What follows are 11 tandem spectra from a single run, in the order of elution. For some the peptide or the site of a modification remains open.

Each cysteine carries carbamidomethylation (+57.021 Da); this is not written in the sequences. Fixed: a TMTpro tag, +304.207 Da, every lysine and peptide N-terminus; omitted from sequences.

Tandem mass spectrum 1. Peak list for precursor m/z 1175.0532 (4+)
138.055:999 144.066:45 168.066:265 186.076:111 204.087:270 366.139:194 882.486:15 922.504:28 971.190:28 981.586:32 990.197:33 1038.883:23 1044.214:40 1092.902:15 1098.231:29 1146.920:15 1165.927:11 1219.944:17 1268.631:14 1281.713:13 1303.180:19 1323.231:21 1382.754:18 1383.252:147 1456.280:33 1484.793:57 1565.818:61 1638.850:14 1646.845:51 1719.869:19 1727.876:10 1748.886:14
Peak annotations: none made
Potential peptides: unassigned
Neutral mass: 4696.184 Da

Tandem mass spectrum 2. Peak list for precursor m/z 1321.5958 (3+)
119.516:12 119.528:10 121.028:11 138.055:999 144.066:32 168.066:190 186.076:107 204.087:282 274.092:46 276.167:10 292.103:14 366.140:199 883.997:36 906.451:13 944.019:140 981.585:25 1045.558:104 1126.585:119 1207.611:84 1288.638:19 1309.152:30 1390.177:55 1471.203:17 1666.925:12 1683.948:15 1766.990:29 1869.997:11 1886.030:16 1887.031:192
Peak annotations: {"y2+": 276.167, "b3+": 981.585, "HexNAc fragment oxonium": 138.055, "HexNAc fragment oxonium": 144.066, "HexNAc-2H2O oxonium": 168.066, "HexNAc-H2O oxonium": 186.076, "HexNAc oxonium": 204.087, "NeuAc-H2O oxonium": 274.092, "NeuAc oxonium": 292.103, "HexHexNAc oxonium": 366.140, "Y1++": 944.019, "Y2++": 1045.558, "Y3++": 1126.585, "Y4++": 1207.611, "Y5++": 1288.638, "Y0+": 1683.948, "Y1+": 1887.031}
Potential peptides: {"KEDALN[Glycan:HexNAc5Hex6NeuAc1]ETR": "very likely, 90%"}
Modified residues: an N-glycan of composition HexNAc5Hex6NeuAc1 on N6; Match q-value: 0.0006; Protein: Clusterin (CLU, P10909); Residues: 81-89; Neutral mass: 3961.766 Da

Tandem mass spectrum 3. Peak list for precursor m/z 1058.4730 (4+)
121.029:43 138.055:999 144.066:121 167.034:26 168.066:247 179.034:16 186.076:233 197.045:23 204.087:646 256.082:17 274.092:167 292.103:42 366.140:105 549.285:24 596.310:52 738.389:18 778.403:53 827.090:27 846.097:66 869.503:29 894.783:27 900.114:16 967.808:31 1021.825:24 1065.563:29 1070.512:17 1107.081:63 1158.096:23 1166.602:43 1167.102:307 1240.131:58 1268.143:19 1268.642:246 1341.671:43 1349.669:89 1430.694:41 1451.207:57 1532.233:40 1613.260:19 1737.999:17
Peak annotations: none made
Potential peptides: none found
Neutral mass: 4229.863 Da

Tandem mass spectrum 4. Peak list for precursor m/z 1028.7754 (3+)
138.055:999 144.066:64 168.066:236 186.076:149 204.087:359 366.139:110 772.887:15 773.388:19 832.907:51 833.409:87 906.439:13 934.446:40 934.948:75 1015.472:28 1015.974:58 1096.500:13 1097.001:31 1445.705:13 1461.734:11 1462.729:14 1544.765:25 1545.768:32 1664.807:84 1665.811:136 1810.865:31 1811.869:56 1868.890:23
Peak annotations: none made
Potential peptides: not identified
Neutral mass: 3083.304 Da

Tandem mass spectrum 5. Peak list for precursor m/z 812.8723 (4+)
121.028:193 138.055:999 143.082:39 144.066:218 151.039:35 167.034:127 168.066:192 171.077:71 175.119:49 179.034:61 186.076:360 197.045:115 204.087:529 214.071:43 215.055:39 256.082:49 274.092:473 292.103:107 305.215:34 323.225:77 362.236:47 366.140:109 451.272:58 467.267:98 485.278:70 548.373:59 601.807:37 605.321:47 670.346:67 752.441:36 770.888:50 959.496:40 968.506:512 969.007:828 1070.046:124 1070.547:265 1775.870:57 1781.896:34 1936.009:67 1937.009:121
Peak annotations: none made
Potential peptides: no peptide assigned
Neutral mass: 3247.460 Da

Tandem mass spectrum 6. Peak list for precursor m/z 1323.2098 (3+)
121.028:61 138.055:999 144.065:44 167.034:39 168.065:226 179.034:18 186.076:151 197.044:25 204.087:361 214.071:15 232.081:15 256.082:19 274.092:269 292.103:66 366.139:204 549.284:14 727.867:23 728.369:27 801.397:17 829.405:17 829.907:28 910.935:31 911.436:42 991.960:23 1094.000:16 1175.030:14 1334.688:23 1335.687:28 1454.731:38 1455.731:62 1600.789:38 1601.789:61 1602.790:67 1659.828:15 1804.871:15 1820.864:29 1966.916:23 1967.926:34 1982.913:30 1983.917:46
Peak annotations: none made
Potential peptides: unidentified
Neutral mass: 3966.608 Da

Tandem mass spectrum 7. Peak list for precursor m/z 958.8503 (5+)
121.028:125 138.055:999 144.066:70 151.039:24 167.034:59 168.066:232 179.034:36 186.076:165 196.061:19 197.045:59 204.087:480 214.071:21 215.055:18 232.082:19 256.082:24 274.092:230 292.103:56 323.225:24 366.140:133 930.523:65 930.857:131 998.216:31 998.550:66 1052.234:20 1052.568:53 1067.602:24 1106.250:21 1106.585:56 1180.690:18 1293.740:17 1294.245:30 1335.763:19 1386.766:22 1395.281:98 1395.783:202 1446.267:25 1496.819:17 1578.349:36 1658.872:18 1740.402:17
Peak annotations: none made
Potential peptides: unassigned
Neutral mass: 4789.215 Da

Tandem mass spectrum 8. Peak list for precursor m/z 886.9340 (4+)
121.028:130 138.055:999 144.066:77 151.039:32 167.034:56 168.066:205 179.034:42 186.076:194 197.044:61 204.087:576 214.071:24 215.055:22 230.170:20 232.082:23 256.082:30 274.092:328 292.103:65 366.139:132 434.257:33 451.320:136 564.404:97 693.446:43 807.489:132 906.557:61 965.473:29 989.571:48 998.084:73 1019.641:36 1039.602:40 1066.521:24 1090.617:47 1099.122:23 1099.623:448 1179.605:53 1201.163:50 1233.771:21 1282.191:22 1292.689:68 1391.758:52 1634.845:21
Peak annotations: {"y1+": 451.320, "y2+": 564.404, "y3+": 693.446, "y4+": 807.489, "y5+": 906.557, "y6+": 1019.641, "y8+": 1233.771, "b1+": 434.257, "HexNAc fragment oxonium": 138.055, "HexNAc fragment oxonium": 144.066, "HexNAc-2H2O oxonium": 168.066, "HexNAc-H2O oxonium": 186.076, "HexNAc oxonium": 204.087, "NeuAc-H2O oxonium": 274.092, "NeuAc oxonium": 292.103, "HexHexNAc oxonium": 366.139, "Y0++": 998.084, "Y1++": 1099.623, "Y2++": 1201.163, "Y3++": 1282.191}
Potential peptides: {"EVN[Glycan:HexNAc3Hex4NeuAc1]DTLLVNELK with an M+1 precursor": "very likely, 90%"}
Modified residues: an N-glycan of composition HexNAc3Hex4NeuAc1 on N3; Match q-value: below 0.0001; Protein: Periostin (POSTN, Q15063); Residues: 597-608; Neutral mass: 3543.707 Da (M+1 peak)

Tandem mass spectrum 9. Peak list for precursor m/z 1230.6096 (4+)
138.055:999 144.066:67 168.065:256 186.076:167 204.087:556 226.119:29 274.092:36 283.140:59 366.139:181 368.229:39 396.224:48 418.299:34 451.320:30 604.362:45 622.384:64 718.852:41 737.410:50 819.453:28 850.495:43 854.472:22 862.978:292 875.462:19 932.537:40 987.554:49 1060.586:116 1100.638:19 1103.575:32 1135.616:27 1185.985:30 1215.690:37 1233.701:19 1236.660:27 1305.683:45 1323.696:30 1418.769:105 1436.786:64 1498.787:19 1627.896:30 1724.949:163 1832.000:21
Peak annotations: none made
Potential peptides: no confident match
Neutral mass: 4918.409 Da

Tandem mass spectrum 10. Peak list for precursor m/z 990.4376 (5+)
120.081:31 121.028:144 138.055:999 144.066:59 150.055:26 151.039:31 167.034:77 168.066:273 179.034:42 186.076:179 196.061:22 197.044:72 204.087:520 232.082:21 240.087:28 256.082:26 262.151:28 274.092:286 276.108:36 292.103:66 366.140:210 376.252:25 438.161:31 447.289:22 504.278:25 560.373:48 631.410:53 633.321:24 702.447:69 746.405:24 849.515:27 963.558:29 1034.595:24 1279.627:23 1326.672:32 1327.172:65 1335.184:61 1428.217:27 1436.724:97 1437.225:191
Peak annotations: {"y2+": 262.151, "y4+": 504.278, "y5+": 633.321, "y6+": 746.405, "y11+": 1279.627, "b1+": 376.252, "b2+": 447.289, "b3+": 560.373, "b4+": 631.410, "b5+": 702.447, "b6+": 849.515, "b7+": 963.558, "b8+": 1034.595, "HexNAc fragment oxonium": 138.055, "HexNAc fragment oxonium": 144.066, "HexNAc-2H2O oxonium": 168.066, "HexNAc-H2O oxonium": 186.076, "HexNAc oxonium": 204.087, "NeuAc-H2O oxonium": 274.092, "NeuAc oxonium": 292.103, "HexHexNAc oxonium": 366.140, "Y0++": 1335.184, "Y1++": 1436.724, "immonium F": 120.081, "Y1++ 13C": 1437.225}
Potential peptides: {"AALAAFNAQNN[Glycan:HexNAc5Hex6NeuAc1]GSNFQLEEISR": "very likely, 90%"}
Modified residues: an N-glycan of composition HexNAc5Hex6NeuAc1 on N11; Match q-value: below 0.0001; Protein: Alpha-2-HS-glycoprotein (AHSG, P02765); Residues: 166-187; Neutral mass: 4947.152 Da

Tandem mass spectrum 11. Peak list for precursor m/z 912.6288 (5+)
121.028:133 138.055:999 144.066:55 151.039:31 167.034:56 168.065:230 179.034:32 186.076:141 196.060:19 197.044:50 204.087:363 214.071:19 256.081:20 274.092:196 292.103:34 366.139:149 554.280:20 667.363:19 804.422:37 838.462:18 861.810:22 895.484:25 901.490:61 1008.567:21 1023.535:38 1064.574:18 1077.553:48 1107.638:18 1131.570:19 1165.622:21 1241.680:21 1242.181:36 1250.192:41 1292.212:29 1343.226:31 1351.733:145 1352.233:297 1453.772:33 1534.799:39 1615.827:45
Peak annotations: {"y4+": 554.280, "y5+": 667.363, "y6+": 804.422, "y8+": 1064.574, "y9+": 1165.622, "b5+": 838.462, "b6+": 895.484, "b7+": 1008.567, "b8+": 1107.638, "HexNAc fragment oxonium": 138.055, "HexNAc fragment oxonium": 144.066, "HexNAc-2H2O oxonium": 168.065, "HexNAc-H2O oxonium": 186.076, "HexNAc oxonium": 204.087, "NeuAc-H2O oxonium": 274.092, "NeuAc oxonium": 292.103, "HexHexNAc oxonium": 366.139, "Y1+++": 901.490, "Y0++": 1250.192, "Y1++": 1351.733, "Y1++ 13C": 1352.233}
Potential peptides: {"LGSFEGLVN[Glycan:HexNAc4Hex5Fuc1NeuAc1]LTFIHLQHNR": "very likely, 90%"}
Modified residues: an N-glycan of composition HexNAc4Hex5Fuc1NeuAc1 on N9; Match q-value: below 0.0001; Protein: Lumican (LUM, P51884); Residues: 152-170; Neutral mass: 4558.108 Da

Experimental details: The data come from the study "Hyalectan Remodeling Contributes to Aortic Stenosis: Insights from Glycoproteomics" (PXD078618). Source organism: Homo sapiens. The sample: material: aortic valve leaflet; extract: guanidine HCl extract, glycopeptide enriched (HILIC-Z); multiplexed groups: control valve, noncalcified and calcified regions of diseased valve, pooled reference. Proteolytic enzyme: trypsin. MS2 spectra: HCD, acquired on Orbitrap Ascend.